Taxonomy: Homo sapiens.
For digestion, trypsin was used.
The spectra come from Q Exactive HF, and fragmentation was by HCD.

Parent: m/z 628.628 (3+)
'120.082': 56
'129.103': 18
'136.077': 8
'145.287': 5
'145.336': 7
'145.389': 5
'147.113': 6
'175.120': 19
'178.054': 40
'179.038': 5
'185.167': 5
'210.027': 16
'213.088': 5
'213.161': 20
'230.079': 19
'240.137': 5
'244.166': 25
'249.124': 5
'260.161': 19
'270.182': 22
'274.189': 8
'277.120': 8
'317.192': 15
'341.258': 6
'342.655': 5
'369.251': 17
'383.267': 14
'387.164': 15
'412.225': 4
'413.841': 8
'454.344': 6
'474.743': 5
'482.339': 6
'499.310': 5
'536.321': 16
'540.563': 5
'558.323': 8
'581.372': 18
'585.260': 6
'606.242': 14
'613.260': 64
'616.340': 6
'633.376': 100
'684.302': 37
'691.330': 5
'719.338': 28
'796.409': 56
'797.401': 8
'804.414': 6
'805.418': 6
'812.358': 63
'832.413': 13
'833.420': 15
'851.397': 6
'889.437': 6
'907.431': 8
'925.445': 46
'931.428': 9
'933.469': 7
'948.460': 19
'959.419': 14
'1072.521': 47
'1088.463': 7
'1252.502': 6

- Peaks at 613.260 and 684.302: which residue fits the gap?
  The difference is 71.042, which corresponds to alanine (A), residue mass 71.037.

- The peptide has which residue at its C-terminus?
  Arginine [R].

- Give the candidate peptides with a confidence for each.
  #1 DRDPEAQFEM[+31.9898]PYVVR | highly likely, 90%

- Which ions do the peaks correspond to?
  y(1)	175.120
y(2)	274.189
y(4)	536.321
y(5)	633.376
y(5)++	317.192
y(6)	796.409
y(7)	925.445
y(8)	1072.521
b(3)	387.164
b(5)	613.260
b(6)	684.302
b(6)++	342.655
b(7)	812.358
b(8)	959.419
b(9)	1088.463
y(5)-NH3	616.340
y(7)-H2O	907.431
a(8)	931.428
internal DP	213.088
internal FE-CO	249.124
internal FE	277.120
imm F	120.082
imm Y	136.077

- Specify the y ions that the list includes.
  y1, y2, y4, y5, y6, y7 and y8.

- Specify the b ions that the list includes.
  b3, b5, b6, b7, b8 and b9.